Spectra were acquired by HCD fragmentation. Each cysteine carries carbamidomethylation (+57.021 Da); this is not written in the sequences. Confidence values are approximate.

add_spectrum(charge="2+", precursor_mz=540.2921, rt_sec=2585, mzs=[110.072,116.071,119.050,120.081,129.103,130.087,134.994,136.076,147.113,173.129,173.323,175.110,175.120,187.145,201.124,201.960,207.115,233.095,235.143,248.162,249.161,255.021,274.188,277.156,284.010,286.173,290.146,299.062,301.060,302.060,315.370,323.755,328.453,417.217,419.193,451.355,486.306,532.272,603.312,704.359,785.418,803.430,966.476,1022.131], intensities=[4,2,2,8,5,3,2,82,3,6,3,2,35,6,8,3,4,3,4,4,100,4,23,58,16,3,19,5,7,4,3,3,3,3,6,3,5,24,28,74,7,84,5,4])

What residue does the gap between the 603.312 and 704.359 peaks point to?
The gap is 101.047, which matches threonine (T), residue mass 101.048.

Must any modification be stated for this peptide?
No reportable modification.

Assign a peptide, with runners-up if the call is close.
{"LYVTAIEDR": "near certain"}

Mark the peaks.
[(136.076, "imm. Y"), (173.129, "int VT-CO"), (175.120, "y1"), (201.124, "int VT"), (249.161, "a2"), (277.156, "b2"), (290.146, "y2"), (419.193, "y3"), (532.272, "y4"), (603.312, "y5"), (704.359, "y6"), (785.418, "y7-H2O"), (803.430, "y7")]

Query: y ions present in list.
y1, y2, y3, y4, y5, y6 and y7.

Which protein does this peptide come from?
Protein arginine N-methyltransferase 1 (PRMT1, Q99873), residues 198 to 206.

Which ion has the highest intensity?
At m/z 249.161: a2, corresponding to the first 2 residues (LY), charge 1+, minus CO.

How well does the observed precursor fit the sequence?
The deviation from the calculated m/z of 540.2902 is +3.5 ppm.